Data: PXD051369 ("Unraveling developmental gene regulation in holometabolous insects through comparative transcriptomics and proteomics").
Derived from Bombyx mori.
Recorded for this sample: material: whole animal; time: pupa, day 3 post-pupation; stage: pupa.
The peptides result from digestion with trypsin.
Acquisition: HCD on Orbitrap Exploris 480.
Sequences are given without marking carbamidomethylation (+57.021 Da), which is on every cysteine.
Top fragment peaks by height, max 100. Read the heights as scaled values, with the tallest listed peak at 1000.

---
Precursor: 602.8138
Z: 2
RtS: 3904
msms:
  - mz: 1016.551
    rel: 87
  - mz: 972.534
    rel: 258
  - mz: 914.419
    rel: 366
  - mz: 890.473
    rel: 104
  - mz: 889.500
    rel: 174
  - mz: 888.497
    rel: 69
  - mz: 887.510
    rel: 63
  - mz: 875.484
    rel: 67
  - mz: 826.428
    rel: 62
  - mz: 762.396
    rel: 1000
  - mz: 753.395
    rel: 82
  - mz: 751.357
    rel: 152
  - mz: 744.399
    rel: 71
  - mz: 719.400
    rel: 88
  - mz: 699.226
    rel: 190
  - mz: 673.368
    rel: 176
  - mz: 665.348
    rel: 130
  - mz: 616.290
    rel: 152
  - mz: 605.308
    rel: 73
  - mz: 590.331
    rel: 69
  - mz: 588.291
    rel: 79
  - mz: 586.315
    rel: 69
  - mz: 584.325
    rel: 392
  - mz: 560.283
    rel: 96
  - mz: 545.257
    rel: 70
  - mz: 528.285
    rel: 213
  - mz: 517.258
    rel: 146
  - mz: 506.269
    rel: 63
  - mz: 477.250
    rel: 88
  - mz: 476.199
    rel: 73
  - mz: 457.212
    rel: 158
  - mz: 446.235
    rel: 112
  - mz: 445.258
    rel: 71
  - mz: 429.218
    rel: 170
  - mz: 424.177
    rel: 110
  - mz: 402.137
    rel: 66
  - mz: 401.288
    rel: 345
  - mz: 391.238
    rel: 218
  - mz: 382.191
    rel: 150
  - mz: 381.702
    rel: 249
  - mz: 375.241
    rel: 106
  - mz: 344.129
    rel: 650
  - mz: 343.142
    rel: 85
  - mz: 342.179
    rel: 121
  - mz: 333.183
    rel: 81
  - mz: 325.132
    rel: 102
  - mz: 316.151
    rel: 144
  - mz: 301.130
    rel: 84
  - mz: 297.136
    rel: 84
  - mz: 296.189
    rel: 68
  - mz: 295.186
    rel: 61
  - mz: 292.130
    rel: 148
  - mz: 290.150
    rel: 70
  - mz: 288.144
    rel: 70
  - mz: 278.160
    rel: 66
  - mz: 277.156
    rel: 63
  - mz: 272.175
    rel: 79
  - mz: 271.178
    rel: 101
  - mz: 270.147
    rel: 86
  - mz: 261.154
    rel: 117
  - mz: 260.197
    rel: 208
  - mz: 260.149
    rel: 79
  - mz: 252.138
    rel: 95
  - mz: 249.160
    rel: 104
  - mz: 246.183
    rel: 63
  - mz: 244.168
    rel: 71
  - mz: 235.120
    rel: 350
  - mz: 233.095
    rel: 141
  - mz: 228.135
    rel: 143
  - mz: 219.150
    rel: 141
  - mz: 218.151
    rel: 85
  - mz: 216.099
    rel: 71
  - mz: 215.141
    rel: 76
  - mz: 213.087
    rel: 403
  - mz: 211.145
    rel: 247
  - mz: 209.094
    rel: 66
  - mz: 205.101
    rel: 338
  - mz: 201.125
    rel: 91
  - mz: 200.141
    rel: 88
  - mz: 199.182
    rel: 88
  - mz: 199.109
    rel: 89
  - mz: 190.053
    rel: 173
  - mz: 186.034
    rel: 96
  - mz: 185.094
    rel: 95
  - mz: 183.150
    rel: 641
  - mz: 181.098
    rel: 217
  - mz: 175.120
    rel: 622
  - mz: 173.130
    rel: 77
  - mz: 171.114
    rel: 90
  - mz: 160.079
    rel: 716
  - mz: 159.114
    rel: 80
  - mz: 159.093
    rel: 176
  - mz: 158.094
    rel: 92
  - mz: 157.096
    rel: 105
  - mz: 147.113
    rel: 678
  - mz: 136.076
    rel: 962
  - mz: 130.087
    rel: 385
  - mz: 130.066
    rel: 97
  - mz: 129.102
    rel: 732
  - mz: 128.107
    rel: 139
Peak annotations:
mz,ion
147.113,y1 +K
218.151,y2 +A
528.285,y4 +FY
665.348,y5 +H
762.396,y6 +P
381.702,y6++
875.484,y7 +L
972.534,y8 +P
233.095,b2 +MT
129.102,y1-H2O
130.087,y1-NH3
200.141,y2-H2O
201.125,y2-NH3
205.101,a2
382.191,int. PHF
445.258,int. PLPH
545.257,int. PHFY
616.290,int. PHFYA
136.076,immonium Y
Peptide matches:
1) MTPLPHFYAK | 99%
Monoisotopic mass: 1203.6111 Da
Intensity explained: 33%
Bond coverage: 7 of 9
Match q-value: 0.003
Neutral mass: 1203.613 Da
Peptide ends: one end was not made by the enzyme
Residues whose order the peaks leave open: M1-T2, F7-Y8